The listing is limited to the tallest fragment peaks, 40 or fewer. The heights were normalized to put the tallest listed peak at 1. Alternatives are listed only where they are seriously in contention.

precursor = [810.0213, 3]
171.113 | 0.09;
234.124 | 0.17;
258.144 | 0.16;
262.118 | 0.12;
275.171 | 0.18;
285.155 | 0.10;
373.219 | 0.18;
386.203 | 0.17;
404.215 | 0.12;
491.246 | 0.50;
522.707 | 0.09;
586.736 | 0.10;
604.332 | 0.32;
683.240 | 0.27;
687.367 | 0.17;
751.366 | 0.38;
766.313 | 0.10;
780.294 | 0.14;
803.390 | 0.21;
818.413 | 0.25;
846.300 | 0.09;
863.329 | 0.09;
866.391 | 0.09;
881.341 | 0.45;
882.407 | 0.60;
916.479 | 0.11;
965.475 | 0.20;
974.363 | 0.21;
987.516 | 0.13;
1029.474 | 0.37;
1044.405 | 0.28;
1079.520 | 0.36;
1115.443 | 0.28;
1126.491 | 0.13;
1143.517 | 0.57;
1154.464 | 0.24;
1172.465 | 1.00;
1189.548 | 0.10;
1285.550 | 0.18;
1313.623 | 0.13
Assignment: TPHDEWDYAGINFMM(+15.99)LSEQK
Estimated confidence: 98%
Modifications: oxidation on M15 | Elemental formula: C107H154N26O35S2 | Monoisotopic mass: 2427.0511 Da | Precursor mass error: -3.7 ppm | Intensity explained: 85% | Bonds covered: 13 of 19 | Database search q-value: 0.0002 | Neutral mass: 2427.042 Da | Order not shown by the fragments: T1-W6, Q19-K20
Peak identities: 171.113 [a(2)], 234.124 [NF-28 internal], 258.144 [y(2)-17], 262.118 [NF internal], 275.171 [y(2)], 285.155 [GIN internal], 386.203 [y(3)-18], 404.215 [y(3)], 491.246 [y(4)], 522.707 [b(8)^2+], 586.736 [b(10)^2+], 604.332 [y(5)], 687.367 [y(6)-64], 751.366 [y(6)], 766.313 [b(6)], 780.294 [PHDEWD internal], 818.413 [y(7)-64], 863.329 [b(7)-18], 881.341 [b(7)], 882.407 [y(7)], 965.475 [y(8)-64], 1029.474 [y(8)], 1044.405 [b(8)], 1079.520 [y(9)-64], 1115.443 [b(9)], 1126.491 [y(9)-17], 1143.517 [y(9)], 1154.464 [b(10)-18], 1172.465 [b(10)], 1285.550 [b(11)], 1313.623 [y(11)]

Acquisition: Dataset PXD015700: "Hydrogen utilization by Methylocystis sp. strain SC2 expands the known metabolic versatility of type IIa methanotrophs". Sample source (organism): Methylocystis hydrogenophila. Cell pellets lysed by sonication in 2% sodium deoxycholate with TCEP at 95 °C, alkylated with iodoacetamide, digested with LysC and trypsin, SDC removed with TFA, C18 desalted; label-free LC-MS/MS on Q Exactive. The sample: strain: SC2; material: cells. Digestion was done with trypsin. Measured on Q Exactive.